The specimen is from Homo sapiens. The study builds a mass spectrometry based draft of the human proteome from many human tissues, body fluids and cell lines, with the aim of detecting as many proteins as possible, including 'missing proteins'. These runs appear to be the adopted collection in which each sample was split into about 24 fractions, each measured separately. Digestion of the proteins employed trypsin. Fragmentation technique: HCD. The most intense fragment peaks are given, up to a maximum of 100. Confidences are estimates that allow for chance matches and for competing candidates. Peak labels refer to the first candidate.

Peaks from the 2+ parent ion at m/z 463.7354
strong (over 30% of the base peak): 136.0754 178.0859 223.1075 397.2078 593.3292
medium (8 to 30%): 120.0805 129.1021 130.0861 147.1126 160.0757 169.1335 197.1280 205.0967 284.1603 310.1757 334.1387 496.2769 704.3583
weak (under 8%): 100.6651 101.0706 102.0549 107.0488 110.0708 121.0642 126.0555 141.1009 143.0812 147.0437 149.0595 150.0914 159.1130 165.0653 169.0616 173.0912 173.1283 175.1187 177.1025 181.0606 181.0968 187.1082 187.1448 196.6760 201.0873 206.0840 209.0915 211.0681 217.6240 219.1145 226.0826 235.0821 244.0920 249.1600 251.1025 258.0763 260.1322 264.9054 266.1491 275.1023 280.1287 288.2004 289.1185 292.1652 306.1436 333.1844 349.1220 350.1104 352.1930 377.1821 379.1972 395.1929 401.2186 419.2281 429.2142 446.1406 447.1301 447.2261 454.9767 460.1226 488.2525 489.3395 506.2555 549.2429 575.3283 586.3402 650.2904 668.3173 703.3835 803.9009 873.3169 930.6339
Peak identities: 147.1126 [y1 +K], 310.1757 [y2 +Y], 397.2078 [y3 +S], 496.2769 [y4 +V], 593.3292 [y5 +P], 206.0840 [b1 +(ac)-Y], 334.1387 [b2 +Q], 129.1021 [y1-H2O], 130.0861 [y1-NH3], 292.1652 [y2-H2O], 379.1972 [y3-H2O], 703.3835 [y6-H2O], 704.3583 [y6-NH3], 352.1930 [y6-H2O++], 178.0859 [a1], 306.1436 [a2], 159.1130 [int(VS-CO)], 169.1335 [int(PV-CO)], 187.1082 [int(VS)], 197.1280 [int(PV)], 223.1075 [int(SY-CO)], 251.1025 [int(SY)], 266.1491 [int(PVS-H2O)], 284.1603 [int(PVS)], 447.2261 [int(PVSY)], 101.0706 [imm(Q)], 136.0754 [imm(Y)]
Top hit: (ac)-YQPVSYK - 99%
Chemical formula: C44H63N9O13
Calculated mass: 925.4545 Da
Error: +1.8 ppm
Order not shown by the fragments: none